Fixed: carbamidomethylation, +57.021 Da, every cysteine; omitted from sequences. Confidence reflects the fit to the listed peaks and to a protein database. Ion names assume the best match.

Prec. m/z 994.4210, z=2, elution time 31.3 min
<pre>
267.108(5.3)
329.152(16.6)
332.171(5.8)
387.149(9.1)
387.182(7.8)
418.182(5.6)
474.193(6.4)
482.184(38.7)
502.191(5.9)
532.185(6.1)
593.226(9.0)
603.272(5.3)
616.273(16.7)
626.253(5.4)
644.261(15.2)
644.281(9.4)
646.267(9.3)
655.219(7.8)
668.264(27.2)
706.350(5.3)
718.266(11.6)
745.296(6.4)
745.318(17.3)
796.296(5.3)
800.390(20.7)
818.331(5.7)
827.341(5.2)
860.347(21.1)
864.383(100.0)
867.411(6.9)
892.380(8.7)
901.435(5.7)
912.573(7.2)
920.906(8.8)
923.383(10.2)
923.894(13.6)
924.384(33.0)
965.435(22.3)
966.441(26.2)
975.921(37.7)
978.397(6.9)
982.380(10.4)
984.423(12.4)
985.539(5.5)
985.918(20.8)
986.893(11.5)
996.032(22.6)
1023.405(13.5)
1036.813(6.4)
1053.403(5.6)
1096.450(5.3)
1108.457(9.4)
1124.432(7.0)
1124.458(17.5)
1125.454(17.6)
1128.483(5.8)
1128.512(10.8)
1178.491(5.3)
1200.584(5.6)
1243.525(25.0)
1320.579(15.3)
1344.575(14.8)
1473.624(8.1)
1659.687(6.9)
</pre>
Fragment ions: y3 at 482.184, internal-WGEE at 502.191, internal-VWCM[+15.9949] at 593.226, a6 at 616.273, b6-18 at 626.253, b6 at 644.261, y4 at 668.264, b7 at 745.318, y6-64 at 800.390, b8 at 860.347, y6 at 864.383, y7-64 at 901.435, y14^2 at 923.383, y7 at 965.435, y7 M+1 at 966.441, p-17^2 at 985.918, b9 at 1023.405, b10 at 1124.458, b10 M+1 at 1125.454, y8 at 1128.483, y9 at 1243.525, b12 at 1320.579, y10 at 1344.575, y11 at 1473.624, y13 at 1659.687
Matches:
1. AAWGEETDYTPVWCM[+15.9949]R | confident
Molecular formula: C87H122N22O28S2; Theoretical neutral mass: 1986.8240 Da; Mass error: +1.7 ppm; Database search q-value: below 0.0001; Species: Mus musculus

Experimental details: Material from Mus musculus was analysed. Digestion of the proteins employed trypsin. Instrument = timsTOF Pro 2.